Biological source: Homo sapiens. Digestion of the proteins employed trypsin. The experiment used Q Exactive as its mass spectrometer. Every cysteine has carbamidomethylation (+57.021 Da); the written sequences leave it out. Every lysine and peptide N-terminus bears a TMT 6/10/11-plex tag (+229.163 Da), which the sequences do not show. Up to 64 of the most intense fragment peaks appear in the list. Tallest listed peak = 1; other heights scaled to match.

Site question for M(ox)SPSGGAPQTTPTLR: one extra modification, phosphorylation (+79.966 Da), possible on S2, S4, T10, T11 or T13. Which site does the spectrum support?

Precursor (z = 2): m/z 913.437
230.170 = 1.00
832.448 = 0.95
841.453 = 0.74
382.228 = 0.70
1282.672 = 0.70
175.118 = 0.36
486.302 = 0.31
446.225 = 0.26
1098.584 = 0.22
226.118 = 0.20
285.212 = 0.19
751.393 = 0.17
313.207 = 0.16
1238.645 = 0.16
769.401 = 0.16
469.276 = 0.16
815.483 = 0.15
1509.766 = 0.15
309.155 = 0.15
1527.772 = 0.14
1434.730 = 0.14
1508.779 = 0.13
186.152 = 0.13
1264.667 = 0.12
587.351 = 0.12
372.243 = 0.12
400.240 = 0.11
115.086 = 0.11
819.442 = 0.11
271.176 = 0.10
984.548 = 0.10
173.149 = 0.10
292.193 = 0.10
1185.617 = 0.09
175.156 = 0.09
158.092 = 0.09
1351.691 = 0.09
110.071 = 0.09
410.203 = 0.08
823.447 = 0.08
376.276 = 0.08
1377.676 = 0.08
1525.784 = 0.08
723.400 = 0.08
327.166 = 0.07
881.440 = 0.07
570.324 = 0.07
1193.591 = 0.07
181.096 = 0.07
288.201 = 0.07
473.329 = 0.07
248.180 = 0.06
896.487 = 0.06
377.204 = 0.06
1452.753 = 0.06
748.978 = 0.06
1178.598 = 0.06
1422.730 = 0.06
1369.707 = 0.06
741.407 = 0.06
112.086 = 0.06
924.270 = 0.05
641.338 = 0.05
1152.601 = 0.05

Localization to S2 is in line with y12 at 1185.617 and y13 at 1282.672; localization to S4 is not. Ion(s) y9 at 984.548, y11 at 1098.584 and y13 at 1282.672: match for S2, no match for T10. Ion(s) y5 at 587.351, y11 at 1098.584 and y13 at 1282.672: match for S2, no match for T11. Assigned site S2: M(ox)S(ph)PSGGAPQTTPTLR.

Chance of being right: 99%
What each peak is:
mz,ion
230.170,whole tag
1282.672,y13
175.118,y1
486.302,y4
446.225,b2-H3PO4
1098.584,y11
226.118,int GAP
469.276,y4-NH3
309.155,int PQT-H2O
1264.667,y13-H2O
587.351,y5
271.176,y2-NH3
984.548,y9
1185.617,y12
158.092,y1-NH3
1351.691,y14-H3PO4
327.166,int PQT
881.440,p-CH4SO++
570.324,y5-NH3
288.201,y2
896.487,y8-NH3
377.204,b1
112.086,imm(R-NH3)